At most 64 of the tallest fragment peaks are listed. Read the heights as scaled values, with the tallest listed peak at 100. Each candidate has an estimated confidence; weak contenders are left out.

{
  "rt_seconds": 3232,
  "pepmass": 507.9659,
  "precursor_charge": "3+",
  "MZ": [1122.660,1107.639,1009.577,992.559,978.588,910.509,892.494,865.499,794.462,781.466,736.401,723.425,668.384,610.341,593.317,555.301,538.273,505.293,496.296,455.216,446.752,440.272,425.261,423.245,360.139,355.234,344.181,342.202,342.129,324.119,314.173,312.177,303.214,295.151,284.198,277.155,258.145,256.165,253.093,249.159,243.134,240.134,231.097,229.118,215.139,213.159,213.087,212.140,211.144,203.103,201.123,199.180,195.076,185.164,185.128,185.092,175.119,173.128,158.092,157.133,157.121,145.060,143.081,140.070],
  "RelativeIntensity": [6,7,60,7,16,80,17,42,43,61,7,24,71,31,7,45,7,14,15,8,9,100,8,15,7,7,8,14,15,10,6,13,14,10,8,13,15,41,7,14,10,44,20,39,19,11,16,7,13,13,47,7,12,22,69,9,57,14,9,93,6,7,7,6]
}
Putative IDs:
#1 GSLAAIVEIIDHKR (confidence 90%)
Elemental formula: C67H116N20O20 | Protein: Large ribosomal subunit protein eL14 domain-containing protein (MMYC01_209028, A0A175VSM5) | Position in protein: 25-38 | Specificity: one end was not made by the enzyme
Peak labels: 175.119 -> y1 | 303.214 -> y2 | 440.272 -> y3 | 555.301 -> y4 | 668.384 -> y5 | 781.466 -> y6 | 910.509 -> y7 | 1009.577 -> y8 | 505.293 -> y8²⁺ | 1122.660 -> y9 | 145.060 -> b2 | 258.145 -> b3 | 610.341 -> b12²⁺ | 158.092 -> y1-NH3 | 423.245 -> y3-NH3 | 538.273 -> y4-NH3 | 892.494 -> y7-H2O | 446.752 -> y7-H2O²⁺ | 992.559 -> y8-NH3 | 240.134 -> b3-H2O | 143.081 -> int(AA) | 157.133 -> int(LA-CO) | 173.128 -> int(SL-CO) | 185.128 -> int(LA) | 185.164 -> int(IV-CO) | 201.123 -> int(SL) | 213.159 -> int(IV) | 215.139 -> int(EI-CO) | 229.118 -> int(VE) | 243.134 -> int(EI) | 253.093 -> int(DH) | 256.165 -> int(LAA) | 284.198 -> int(AIV) | 342.202 -> int(IVE) | 355.234 -> int(AAIV)

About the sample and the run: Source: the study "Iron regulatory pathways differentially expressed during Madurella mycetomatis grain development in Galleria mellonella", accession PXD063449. The biological material was derived from Madurella mycetomatis. Experimental condition: strain: MM55; material: mycelia; treatment: iron limitation; time: 7 days; medium: iron-deplete yeast nitrogen base with glucose and glutamine, pH 6.5; extract: SDS lysate, FASP tryptic digest. Protease: trypsin. Measured on Q Exactive (HCD).